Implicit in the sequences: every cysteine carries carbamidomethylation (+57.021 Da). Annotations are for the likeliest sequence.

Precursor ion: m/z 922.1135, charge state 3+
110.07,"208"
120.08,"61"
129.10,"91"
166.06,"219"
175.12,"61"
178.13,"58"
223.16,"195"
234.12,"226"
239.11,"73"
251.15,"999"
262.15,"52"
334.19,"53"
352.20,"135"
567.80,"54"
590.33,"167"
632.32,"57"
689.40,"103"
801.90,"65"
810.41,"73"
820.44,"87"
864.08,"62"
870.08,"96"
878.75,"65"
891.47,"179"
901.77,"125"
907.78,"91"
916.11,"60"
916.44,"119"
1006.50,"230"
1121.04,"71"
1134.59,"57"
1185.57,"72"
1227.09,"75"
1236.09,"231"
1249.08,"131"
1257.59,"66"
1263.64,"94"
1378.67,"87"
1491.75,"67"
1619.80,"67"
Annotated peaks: y1 at 175.12, y2 at 262.15, y5 at 590.33, y6 at 689.40, y7 at 820.44, y8 at 891.47, y9 at 1006.50, y10 at 1134.59, y10 2+ at 567.80, y11 at 1263.64, y11 2+ at 632.32, y12 at 1378.67, y13 at 1491.75, y14 at 1619.80, y14 2+ at 810.41, y22 2+ at 1257.59, b2 at 251.15, b3 at 352.20, y14-NH3 2+ at 801.90, y22-NH3 2+ at 1249.08, b3-H2O at 334.19, a2 at 223.16, prec-H2O 3+ at 916.11, prec-NH3 3+ at 916.44, internal HT at 239.11, imm H at 110.07, imm F at 120.08
Putative peptide: LHTESGEFSR(cit)QLDEKDAMVSQLSR
Probability correct: 90%
Precursor error: +1.9 ppm; Intensity explained: 71%; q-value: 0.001; Protein: Myosin-4 (Myh4, Q5SX39); Neutral mass: 2763.319 Da

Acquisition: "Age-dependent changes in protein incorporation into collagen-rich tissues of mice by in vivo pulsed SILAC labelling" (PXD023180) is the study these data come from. Origin (species): Mus musculus. Male mice were fed a heavy-lysine SILAC diet for 3-week pulses at different ages (weaning to 7 weeks, with or without a 3-week light chase; 12–15 weeks; 42–45 weeks). The study measured new protein incorporation into cartilage, bone, skin and plasma to follow proteome turnover during skeletal growth and ageing. Sample details: treatment: pulsed SILAC heavy lysine diet. The peptides come from proteins digested with trypsin. Fragmentation was done with HCD.